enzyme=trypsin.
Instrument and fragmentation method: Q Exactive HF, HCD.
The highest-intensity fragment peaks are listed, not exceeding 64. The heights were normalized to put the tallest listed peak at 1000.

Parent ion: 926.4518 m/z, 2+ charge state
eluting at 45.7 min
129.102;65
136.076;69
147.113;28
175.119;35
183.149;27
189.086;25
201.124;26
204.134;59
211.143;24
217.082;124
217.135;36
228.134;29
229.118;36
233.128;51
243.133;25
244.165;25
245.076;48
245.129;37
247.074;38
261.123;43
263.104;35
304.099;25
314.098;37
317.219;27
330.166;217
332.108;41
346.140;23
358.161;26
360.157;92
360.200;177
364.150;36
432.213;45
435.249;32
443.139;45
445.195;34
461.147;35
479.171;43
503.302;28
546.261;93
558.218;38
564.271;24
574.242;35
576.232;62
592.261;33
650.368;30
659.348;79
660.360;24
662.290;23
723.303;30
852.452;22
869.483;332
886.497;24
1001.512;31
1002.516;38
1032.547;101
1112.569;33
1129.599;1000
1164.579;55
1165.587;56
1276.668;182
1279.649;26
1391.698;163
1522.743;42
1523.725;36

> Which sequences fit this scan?
TDLMDFPYPIIADQGR (prob. 99%)

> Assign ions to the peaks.
Imm-Y (136.076), y1 (175.119), internal PI-CO (183.149), a2 (189.086), internal DL-CO (201.124), internal PI (211.143), b2 (217.082), internal FP-CO (217.135), internal DL (229.118), internal PY-CO (233.128), internal FP (245.129), internal MD (247.074), internal PY (261.123), internal DF (263.104), b3 (330.166), internal DLM (360.157), y3 (360.200), y8^2 (435.249), y5 (546.261), b5-H2O (558.218), b5 (576.232), y6 (659.348), b6 (723.303), y8-NH3 (852.452), y8 (869.483), y9 (1032.547), y10-NH3 (1112.569), y10 (1129.599), y11 (1276.668), y12 (1391.698), y13 (1522.743)